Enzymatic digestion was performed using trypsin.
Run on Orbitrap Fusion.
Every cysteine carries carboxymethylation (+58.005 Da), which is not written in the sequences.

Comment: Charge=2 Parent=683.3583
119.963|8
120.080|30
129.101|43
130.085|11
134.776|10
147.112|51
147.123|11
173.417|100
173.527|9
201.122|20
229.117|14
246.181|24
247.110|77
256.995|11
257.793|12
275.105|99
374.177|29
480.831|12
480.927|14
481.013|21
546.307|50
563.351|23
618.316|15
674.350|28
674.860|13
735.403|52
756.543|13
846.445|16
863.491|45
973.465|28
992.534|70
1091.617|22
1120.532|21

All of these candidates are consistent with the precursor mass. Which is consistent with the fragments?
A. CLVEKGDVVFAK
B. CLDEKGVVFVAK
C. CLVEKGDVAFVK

C = CLVEKGDVAFVK. Tally of matched b and y ions: 9 for A, 5 for B and 12 for C.

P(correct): 99%
Peak labels: immonium F = 120.080, y1-18 = 129.101, y1-17 = 130.085, y1 = 147.112, int. VE-28 = 201.122, int. VE = 229.117, y2 = 246.181, a2 = 247.110, b2 = 275.105, b3 = 374.177, y10^2 = 546.307, y5 = 563.351, precursor-18^2 = 674.350, y7 = 735.403, y8 = 863.491, b9 = 973.465, y9 = 992.534, y10 = 1091.617, b10 = 1120.532